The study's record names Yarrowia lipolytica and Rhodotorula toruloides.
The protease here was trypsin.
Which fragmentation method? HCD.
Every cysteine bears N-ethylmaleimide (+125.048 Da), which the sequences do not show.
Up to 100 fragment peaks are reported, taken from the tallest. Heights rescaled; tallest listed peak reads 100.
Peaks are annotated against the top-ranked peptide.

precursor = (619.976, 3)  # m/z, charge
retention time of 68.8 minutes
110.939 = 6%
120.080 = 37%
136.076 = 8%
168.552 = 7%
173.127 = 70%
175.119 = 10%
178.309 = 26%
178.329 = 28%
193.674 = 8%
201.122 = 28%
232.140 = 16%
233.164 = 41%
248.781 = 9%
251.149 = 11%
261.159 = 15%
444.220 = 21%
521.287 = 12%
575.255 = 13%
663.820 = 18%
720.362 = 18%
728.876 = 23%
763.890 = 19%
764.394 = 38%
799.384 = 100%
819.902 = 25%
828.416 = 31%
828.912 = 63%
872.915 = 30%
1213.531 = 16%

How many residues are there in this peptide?
The peptide has 17 residues.

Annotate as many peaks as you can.
175.119 -> y1; 232.140 -> y2; 444.220 -> y4; 575.255 -> y5; 1213.531 -> y11; 799.384 -> y15++; 872.915 -> y16++; 261.159 -> b2; 233.164 -> a2; 120.080 -> Imm-F

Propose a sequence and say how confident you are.
IFSALIDGHSEIMPDGR, 0.99

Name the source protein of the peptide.
1,3-beta-glucan synthase (AAT19DRAFT_15984, A0A2T0A5D3, Rhodotorula toruloides), residues 988 to 1004; it is shared, with other genes numbering 3.